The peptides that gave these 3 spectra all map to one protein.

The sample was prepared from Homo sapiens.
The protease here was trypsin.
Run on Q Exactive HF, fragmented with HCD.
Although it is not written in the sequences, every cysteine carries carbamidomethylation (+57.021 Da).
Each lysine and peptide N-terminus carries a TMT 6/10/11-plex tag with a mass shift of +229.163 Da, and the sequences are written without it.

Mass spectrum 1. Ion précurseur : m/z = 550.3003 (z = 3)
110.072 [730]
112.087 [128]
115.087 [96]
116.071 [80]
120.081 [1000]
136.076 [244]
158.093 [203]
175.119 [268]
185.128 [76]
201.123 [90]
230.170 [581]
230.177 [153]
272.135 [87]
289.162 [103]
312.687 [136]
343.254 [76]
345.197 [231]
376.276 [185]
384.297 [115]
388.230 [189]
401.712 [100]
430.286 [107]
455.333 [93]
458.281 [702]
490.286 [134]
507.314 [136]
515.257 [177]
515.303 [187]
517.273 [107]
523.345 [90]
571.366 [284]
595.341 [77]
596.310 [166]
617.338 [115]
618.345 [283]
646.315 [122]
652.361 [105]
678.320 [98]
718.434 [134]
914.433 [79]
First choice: IDLFEREEVGGR
P(correct): 99%
Annotation: 112.087 -> immonium R-NH3, 120.081 -> immonium F, 158.093 -> y1-NH3, 175.119 -> y1, 230.170 -> cleaved tag, 272.135 -> y3-NH3, 289.162 -> y3, 343.254 -> b1, 388.230 -> y4, 401.712 -> y7++, 430.286 -> a2, 458.281 -> b2, 517.273 -> y5, 571.366 -> b3, 596.310 -> y10++, 646.315 -> y6, 718.434 -> b4, 914.433 -> y8-NH3

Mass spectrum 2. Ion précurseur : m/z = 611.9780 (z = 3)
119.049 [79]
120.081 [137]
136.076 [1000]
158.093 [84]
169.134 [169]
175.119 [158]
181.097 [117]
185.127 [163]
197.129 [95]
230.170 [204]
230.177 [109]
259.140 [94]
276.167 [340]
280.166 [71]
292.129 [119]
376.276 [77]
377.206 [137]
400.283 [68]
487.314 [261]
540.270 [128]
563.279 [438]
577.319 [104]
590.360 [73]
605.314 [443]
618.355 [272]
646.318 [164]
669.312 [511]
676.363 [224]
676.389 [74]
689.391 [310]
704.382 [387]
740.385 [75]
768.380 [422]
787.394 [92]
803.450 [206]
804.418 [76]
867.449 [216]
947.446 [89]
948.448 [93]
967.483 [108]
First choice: M[+15.9949]YEVVYQIGTETR
P(correct): 99%
Annotation: 136.076 -> immonium Y, 158.093 -> y1-NH3, 175.119 -> y1, 230.170 -> cleaved tag, 259.140 -> y2-NH3, 276.167 -> y2, 292.129 -> int YQ, 377.206 -> b1, 540.270 -> b2, 563.279 -> y5, 605.314 -> b3-CH4SO, 669.312 -> b3, 676.363 -> y6, 704.382 -> b4-CH4SO, 740.385 -> a4, 768.380 -> b4, 787.394 -> y7-NH3, 803.450 -> b5-CH4SO, 804.418 -> y7, 867.449 -> b5, 967.483 -> y8

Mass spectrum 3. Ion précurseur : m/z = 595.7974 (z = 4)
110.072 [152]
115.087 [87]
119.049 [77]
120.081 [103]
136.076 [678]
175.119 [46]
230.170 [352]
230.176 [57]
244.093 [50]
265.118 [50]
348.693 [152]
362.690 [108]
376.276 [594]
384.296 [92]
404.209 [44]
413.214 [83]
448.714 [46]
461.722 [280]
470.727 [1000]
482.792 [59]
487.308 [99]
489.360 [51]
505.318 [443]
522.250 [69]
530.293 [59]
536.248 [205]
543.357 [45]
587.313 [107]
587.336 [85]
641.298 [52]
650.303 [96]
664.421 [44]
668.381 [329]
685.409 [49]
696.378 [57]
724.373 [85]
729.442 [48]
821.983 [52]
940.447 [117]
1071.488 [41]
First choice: WNGHTDMIDQDGLYEK
P(correct): 99%
Annotation: 110.072 -> immonium H, 136.076 -> immonium Y, 230.170 -> cleaved tag, 244.093 -> int DQ, 362.690 -> b4++, 376.276 -> y1, 404.209 -> b5-H2O++, 413.214 -> b5++, 461.722 -> b6-H2O++, 470.727 -> b6++, 487.308 -> y2-H2O, 505.318 -> y2, 530.293 -> b2, 536.248 -> b7++, 587.313 -> b3, 641.298 -> b9-H2O++, 650.303 -> b9++, 668.381 -> y3, 696.378 -> a4, 724.373 -> b4, 940.447 -> b6, 1071.488 -> b7

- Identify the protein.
  Prenylcysteine oxidase 1 (PCYOX1, Q9UHG3).

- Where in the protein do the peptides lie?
  IDLFEREEVGGR (63-74), MYEVVYQIGTETR (292-304), WNGHTDMIDQDGLYEK (485-500).

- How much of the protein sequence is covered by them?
  Of 505 residues, they cover 41 (8%).